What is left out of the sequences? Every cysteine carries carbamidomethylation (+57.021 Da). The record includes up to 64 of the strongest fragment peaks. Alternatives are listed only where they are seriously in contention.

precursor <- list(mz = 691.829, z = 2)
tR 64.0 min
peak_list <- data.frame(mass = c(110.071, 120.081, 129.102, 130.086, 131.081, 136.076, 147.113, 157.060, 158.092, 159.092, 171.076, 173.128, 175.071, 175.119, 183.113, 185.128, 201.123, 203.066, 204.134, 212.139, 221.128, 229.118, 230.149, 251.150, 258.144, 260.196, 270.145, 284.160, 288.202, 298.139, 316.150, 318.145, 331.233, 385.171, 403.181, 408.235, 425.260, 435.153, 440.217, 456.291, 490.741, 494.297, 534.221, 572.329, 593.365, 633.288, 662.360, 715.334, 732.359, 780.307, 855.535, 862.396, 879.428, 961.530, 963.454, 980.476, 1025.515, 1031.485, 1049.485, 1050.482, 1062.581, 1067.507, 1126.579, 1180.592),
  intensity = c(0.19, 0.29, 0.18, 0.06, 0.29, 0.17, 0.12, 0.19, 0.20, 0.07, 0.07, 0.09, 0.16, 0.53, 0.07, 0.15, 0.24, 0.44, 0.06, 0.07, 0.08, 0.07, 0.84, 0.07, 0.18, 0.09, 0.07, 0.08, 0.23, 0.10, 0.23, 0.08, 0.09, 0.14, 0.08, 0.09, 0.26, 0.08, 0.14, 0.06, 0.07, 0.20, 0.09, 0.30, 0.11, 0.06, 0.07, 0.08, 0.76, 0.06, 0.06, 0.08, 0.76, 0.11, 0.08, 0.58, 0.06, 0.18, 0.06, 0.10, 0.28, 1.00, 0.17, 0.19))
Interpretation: SDLSTFCFHLR (confidence 99%)
PTMs: only the fixed ones; Calculated mass: 1381.6449 Da; Intensity explained: 63%; Source protein: Nck-associated protein 1-like (NCKAP1L, P55160); Taxon: Homo sapiens; Precursor neutral mass: 1381.643 Da; Order taken from the database: S1-D2
Fragment ions: 175.119 is y1 | 288.202 is y2 | 425.260 is y3 | 572.329 is y4 | 732.359 is y5 | 879.428 is y6 | 440.217 is y6²⁺ | 980.476 is y7 | 490.741 is y7²⁺ | 1067.507 is y8 | 1180.592 is y9 | 203.066 is b2 | 316.150 is b3 | 403.181 is b4 | 158.092 is y1-NH3 | 408.235 is y3-NH3 | 715.334 is y5-NH3 | 862.396 is y6-NH3 | 963.454 is y7-NH3 | 1050.482 is y8-NH3 | 298.139 is b3-H2O | 385.171 is b4-H2O | 633.288 is b6-H2O | 175.071 is a2 | 173.128 is internal LS-CO | 183.113 is internal LS-H2O | 201.123 is internal LS | 229.118 is internal DL | 251.150 is internal HL | 110.071 is imm H | 120.081 is imm F

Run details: Source organism: Homo sapiens. Recorded for this sample: clinical group: histologically normal; time: adult; material: B cells; extract: SDS-PAGE gel protein fractionation; method: gel fractionation, LTQ Orbitrap Elite; fraction: 24. The spectra were recorded with HCD fragmentation.